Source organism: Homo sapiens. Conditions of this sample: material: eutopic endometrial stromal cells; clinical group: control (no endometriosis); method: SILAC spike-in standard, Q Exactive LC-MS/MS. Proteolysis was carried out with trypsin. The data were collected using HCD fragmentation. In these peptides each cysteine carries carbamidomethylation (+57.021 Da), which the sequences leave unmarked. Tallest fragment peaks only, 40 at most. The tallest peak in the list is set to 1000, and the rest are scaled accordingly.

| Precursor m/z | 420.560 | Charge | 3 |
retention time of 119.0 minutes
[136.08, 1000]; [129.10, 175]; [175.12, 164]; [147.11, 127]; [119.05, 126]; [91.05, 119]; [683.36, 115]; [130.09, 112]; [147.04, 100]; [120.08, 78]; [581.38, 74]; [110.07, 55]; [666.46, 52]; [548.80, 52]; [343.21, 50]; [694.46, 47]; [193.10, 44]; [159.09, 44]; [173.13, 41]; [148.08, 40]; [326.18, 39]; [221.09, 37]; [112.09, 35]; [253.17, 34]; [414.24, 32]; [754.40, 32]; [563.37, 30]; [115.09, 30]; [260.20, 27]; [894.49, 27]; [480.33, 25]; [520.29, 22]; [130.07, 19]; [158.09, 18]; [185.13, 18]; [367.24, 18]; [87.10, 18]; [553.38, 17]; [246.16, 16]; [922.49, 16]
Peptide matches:
1. YGSLRPGWPAR: very high, 99%
Mods: none; Elemental formula: C58H86N18O14; Theoretical neutral mass: 1258.6571 Da; Intensity explained: 54%; Bond coverage: 6 of 10; Protein: Myosin light chain kinase, smooth muscle (MYLK, Q15746)
What each peak is:
immonium R-NH3 112.09
immonium Y 136.08
y(1)-NH3 158.09
immonium W 159.09
y(1) 175.12
a(2) 193.10
b(2) 221.09
y(2) 246.16
y(3)-NH3 326.18
y(3) 343.21
int(LRP) 367.24
int(GSLR) 414.24
y(9)^2 520.29
y(10)^2 548.80
y(6) 683.36